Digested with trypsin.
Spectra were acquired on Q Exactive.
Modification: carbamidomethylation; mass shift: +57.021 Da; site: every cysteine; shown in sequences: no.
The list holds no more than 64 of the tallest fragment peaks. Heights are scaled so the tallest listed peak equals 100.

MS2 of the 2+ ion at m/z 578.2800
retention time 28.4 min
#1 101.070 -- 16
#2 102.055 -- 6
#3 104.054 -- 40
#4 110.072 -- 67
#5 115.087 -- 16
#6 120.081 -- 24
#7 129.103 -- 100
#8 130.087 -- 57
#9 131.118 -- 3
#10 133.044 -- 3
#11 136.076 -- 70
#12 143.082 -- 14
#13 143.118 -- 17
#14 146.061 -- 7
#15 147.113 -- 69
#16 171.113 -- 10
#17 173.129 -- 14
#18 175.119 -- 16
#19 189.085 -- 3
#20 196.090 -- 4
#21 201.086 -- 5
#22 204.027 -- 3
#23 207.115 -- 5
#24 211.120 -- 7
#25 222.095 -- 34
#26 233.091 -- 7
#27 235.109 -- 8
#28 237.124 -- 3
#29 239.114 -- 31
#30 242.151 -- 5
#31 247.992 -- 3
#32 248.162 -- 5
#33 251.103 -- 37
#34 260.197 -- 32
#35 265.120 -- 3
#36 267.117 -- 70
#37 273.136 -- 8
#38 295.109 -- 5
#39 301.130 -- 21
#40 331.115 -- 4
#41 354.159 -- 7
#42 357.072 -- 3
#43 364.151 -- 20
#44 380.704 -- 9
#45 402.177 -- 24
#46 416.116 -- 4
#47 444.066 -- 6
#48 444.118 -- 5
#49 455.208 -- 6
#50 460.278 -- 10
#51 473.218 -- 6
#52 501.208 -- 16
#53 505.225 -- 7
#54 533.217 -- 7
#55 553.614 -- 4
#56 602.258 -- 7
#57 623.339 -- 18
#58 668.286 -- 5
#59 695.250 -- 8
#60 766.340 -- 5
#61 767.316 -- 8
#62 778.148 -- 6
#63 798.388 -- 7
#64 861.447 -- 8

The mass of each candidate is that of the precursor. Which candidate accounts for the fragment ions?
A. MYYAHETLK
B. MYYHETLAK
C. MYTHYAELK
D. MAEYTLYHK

It's C: MYTHYAELK. Ion types: b and y; matched: 5 for A, 4 for B, 11 for C and 2 for D.

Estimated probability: 99%
Fragment assignments:
m/z 147.113: y1
m/z 260.197: y2
m/z 460.278: y4
m/z 623.339: y5
m/z 380.704: y6(2+)
m/z 861.447: y7
m/z 295.109: b2
m/z 533.217: b4
m/z 267.117: b4(2+)
m/z 767.316: b6
m/z 505.225: b8(2+)
m/z 129.103: y1-H2O
m/z 130.087: y1-NH3
m/z 201.086: AE internal
m/z 207.115: YA-CO internal
m/z 211.120: TH-CO internal
m/z 235.109: YA internal
m/z 237.124: YT-CO internal
m/z 239.114: TH internal
m/z 265.120: YT internal
m/z 273.136: HY-CO internal
m/z 301.130: HY internal
m/z 364.151: YAE internal
m/z 402.177: YTH internal
m/z 473.218: THYA internal
m/z 501.208: HYAE internal
m/z 102.055: imm E
m/z 104.054: imm M
m/z 110.072: imm H
m/z 136.076: imm Y